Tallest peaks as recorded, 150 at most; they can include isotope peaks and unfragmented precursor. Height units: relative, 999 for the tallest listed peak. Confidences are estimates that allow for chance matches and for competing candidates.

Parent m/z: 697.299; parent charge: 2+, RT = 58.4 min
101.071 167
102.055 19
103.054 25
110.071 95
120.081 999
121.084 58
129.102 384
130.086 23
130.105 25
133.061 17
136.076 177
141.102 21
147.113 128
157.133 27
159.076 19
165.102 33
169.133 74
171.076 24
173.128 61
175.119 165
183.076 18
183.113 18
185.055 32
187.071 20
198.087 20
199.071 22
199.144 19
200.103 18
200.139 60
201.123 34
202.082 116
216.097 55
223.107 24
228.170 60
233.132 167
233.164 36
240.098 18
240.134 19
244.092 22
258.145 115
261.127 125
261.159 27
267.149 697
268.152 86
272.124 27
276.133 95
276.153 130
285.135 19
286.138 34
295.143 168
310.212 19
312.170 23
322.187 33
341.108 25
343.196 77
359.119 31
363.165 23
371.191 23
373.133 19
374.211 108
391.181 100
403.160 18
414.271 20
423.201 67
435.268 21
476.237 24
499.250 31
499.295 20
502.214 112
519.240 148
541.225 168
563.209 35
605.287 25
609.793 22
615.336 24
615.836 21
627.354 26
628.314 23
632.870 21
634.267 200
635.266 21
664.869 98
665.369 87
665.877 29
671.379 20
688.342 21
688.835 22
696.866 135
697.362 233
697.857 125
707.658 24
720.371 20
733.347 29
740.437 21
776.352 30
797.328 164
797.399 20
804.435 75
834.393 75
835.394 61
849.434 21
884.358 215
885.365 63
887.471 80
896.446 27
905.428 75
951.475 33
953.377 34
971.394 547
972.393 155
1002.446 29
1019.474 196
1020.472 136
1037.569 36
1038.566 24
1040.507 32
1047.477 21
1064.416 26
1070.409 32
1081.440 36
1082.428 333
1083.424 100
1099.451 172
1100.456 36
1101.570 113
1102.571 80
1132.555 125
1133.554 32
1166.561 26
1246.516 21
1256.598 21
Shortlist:
- FFQSSYDQDEK (99%)
PTMs: none | Intensity explained: 58% | Precursor neutral mass: 1392.583 Da
Assignments:
147.113	y1
276.153	y2
391.181	y3
519.240	y4
634.267	y5
797.328	y6
884.358	y7
971.394	y8
1099.451	y9
1246.516	y10
295.143	b2
423.201	b3
129.102	y1-H2O
130.086	y1-NH3
258.145	y2-H2O
502.214	y4-NH3
953.377	y8-H2O
1081.440	y9-H2O
1082.428	y9-NH3
541.225	y9-H2O^2
267.149	a2
198.087	internal-QS-H2O
216.097	internal-QS
244.092	internal-DQ
276.133	internal-FQ
359.119	internal-DQD
363.165	internal-FQS
373.133	internal-QDE
101.071	imm Q
102.055	imm E
120.081	imm F
136.076	imm Y
121.084	imm F 13C
130.105	y1-H2O 13C
268.152	a2 13C
635.266	y5 13C
885.365	y7 13C
972.393	y8 13C
1083.424	y9-NH3 13C
1100.456	y9 13C

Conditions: Recorded for this sample: organism: microbial mat metagenome (Epsilon- and Gammaproteobacteria); material: filamentous microbial biofilm; setting: shallow-water marine gas vent, about 3 m depth; extract: total protein, Laemmli buffer and urea, in-gel trypsin digest; method: label-free nanoLC-MS/MS, C18, Q Exactive HF, data-dependent acquisition. Proteolytic enzyme: trypsin.